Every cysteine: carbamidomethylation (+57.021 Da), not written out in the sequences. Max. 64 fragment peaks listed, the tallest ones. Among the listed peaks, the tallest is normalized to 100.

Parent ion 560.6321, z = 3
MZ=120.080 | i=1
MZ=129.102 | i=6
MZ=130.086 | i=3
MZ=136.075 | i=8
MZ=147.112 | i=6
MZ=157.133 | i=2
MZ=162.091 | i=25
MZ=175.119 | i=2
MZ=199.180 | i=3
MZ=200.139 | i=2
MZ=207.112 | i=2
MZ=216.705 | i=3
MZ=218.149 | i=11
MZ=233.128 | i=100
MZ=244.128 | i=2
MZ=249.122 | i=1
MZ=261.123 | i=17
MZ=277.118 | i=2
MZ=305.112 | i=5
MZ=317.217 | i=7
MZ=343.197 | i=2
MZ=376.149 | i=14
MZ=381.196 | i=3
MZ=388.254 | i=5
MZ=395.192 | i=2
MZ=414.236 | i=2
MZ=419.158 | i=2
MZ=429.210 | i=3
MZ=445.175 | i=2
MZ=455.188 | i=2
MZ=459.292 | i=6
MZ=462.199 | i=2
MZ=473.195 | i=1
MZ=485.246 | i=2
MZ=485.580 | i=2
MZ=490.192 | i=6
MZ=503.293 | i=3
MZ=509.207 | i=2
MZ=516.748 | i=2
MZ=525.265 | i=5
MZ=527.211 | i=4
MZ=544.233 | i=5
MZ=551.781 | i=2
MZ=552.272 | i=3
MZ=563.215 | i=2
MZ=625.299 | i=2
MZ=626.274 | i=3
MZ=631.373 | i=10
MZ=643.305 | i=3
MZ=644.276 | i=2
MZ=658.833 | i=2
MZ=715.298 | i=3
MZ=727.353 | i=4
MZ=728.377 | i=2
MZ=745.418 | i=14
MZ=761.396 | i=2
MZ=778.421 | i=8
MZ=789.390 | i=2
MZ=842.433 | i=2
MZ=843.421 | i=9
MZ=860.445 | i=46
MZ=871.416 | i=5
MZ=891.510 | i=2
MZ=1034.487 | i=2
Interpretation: LIHCQHIFQSIQR
How sure: 90%
PTMs: only the fixed ones; Elemental formula: C74H118N24O19S; Calculated mass: 1678.8726 Da; Intensity explained: 11%; Cleavages seen: 7 of 12; Source protein: Calpain-13 (Capn13, Q3UW68); Precursor neutral mass: 1678.874 Da; Residues whose order the peaks leave open: C4-H6, S10-Q12
Peak labels: y6 at 778.421 | b8²⁺ at 525.265 | y11²⁺ at 727.353 | a2 at 199.180 | y6-NH3²⁺ at 381.196 | y4 at 503.293 | y1 at 175.119 | b6²⁺ at 395.192 | b8-NH3²⁺ at 516.748 | y11³⁺ 13C at 485.580 | y11³⁺ at 485.246 | b6 at 789.390 | y10²⁺ at 658.833 | y7 at 891.510 | y6-NH3 at 761.396 | immonium F at 120.080

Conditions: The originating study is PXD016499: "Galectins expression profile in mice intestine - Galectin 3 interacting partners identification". Source species: Mus musculus. Recorded for this sample: strain: C57BL/6; material: jejunum enterocytes. Proteolytic enzyme: trypsin. Fragmented using HCD.